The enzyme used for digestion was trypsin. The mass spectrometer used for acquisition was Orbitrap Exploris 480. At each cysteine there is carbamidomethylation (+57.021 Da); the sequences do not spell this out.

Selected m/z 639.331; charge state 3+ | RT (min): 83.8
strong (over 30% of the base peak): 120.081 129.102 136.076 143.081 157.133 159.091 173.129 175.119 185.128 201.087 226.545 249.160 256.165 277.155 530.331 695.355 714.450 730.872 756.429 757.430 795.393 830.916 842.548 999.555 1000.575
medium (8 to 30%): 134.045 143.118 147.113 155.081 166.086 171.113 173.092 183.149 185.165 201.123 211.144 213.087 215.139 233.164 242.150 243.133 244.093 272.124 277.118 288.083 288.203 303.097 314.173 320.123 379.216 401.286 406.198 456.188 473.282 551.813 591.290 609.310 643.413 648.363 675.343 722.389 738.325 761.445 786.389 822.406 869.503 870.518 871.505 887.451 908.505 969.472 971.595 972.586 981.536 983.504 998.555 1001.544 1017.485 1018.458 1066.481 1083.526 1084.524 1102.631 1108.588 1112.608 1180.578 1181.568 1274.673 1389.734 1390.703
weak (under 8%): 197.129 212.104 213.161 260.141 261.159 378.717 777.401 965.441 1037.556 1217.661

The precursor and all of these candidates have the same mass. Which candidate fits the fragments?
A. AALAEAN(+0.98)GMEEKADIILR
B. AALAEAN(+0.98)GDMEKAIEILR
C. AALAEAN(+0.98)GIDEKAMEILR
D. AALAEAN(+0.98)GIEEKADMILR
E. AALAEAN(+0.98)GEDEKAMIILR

Candidate B, AALAEAN(+0.98)GDMEKAIEILR.

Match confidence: secure
Peak labels: {"y1": 175.119, "y2": 288.203, "y3": 401.286, "y4": 530.331, "y5": 643.413, "y6": 714.450, "y7": 842.548, "y8": 971.595, "y9": 1102.631, "y9++": 551.813, "y10": 1217.661, "y11": 1274.673, "y12++": 695.355, "y13++": 730.872, "y14++": 795.393, "y15++": 830.916, "y16++": 887.451, "b2": 143.081, "b3": 256.165, "y14-H2O++": 786.389, "y15-NH3++": 822.406, "int(AN(+0.98)G)": 244.093, "int(AEA)": 272.124, "int(N(+0.98)GD)": 288.083, "int(LAE)": 314.173}